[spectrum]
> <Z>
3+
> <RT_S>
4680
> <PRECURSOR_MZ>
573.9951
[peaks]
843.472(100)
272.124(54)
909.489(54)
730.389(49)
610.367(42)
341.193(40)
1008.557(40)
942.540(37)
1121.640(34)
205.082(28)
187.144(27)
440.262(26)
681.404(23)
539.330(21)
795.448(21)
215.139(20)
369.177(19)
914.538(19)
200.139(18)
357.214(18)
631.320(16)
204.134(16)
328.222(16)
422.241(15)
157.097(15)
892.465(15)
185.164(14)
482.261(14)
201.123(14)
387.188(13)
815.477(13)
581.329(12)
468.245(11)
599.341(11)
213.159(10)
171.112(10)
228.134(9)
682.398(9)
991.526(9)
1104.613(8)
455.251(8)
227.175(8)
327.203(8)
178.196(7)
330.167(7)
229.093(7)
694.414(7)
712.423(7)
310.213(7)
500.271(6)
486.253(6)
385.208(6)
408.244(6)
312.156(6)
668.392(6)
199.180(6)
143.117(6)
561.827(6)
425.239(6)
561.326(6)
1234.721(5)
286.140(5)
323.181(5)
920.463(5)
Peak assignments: 272.124 = b3; 909.489 = y9; 610.367 = y6; 341.193 = y3; 1008.557 = y10; 1121.640 = y11; 187.144 = internal IT-CO; 440.262 = y4; 681.404 = y7; 539.330 = y5; 795.448 = y8; 215.139 = internal IT; 357.214 = a4; 204.134 = y2; 328.222 = internal ITI; 157.097 = b2; 892.465 = y9-NH3; 185.164 = internal LV-CO; 387.188 = internal GDIT; 581.329 = b6-H2O; 468.245 = b5-H2O; 599.341 = b6; 213.159 = internal LV; 171.112 = internal AV; 991.526 = y10-NH3; 1104.613 = y11-NH3; 455.251 = y9²⁺; 227.175 = internal IL; 327.203 = internal LVN; 330.167 = internal DIT; 229.093 = internal NN; 694.414 = b7-H2O; 712.423 = b7; 310.213 = internal ITI-H2O; 486.253 = b5; 385.208 = b4; 312.156 = internal DIT-H2O; 668.392 = y13²⁺; 199.180 = internal IL-CO; 143.117 = internal AV-CO; 561.827 = y11²⁺ iso1; 561.326 = y11²⁺; 1234.721 = y12; 286.140 = internal GDI; 323.181 = y3-H2O
First choice: VGDITILVNNAAVVHGK (confidence 99%)
Molecular formula: C76H130N22O23
Monoisotopic mass: 1718.9679 Da
Precursor error: -2.6 ppm
Explained intensity: 64%
Bonds covered: 14 of 16
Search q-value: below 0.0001
Neutral mass: 1718.963 Da

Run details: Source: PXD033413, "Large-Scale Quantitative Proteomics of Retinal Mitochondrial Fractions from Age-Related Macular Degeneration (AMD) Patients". Derived from Homo sapiens. Experimental condition: material: retinal pigment epithelium, organelle-enriched fraction; clinical group: no AMD (Minnesota Grading System stage 1). The digest was prepared with trypsin. Measurements were performed with Orbitrap Fusion Lumos as the instrument.